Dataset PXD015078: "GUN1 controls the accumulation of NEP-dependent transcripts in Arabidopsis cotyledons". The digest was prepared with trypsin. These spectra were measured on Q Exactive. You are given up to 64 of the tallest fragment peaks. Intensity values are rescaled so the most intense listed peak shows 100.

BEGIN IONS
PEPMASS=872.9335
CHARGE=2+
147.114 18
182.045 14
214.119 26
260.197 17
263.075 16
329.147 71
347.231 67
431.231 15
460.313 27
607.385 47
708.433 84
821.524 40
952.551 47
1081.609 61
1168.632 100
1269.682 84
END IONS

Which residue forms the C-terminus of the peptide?
K, that is, lysine.

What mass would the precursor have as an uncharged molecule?
Computed: 1743.852 Da. Method: (m/z − 1.00728) × 2.

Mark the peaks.
147.11: y1+ +K
260.20: y2+ +I
347.23: y3+ +S
460.31: y4+ +L
607.39: y5+ +F
708.43: y6+ +T
821.52: y7+ +I
952.55: y8+ +M
1081.61: y9+ +E
1168.63: y10+ +S
1269.68: y11+ +T
214.12: b2+ +VN
329.15: b3+ +D

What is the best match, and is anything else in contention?
* VNDM[Oxidation]TSEMITFLSIK - 99%

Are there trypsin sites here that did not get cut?
No, none.

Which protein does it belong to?
Thiohydroximate-O-sulfate sulfur/sulfate-lyase (nitrile-forming) NSP1 (NSP1, Q9SDM9), residues 84 to 98; it is shared, with other genes numbering 2.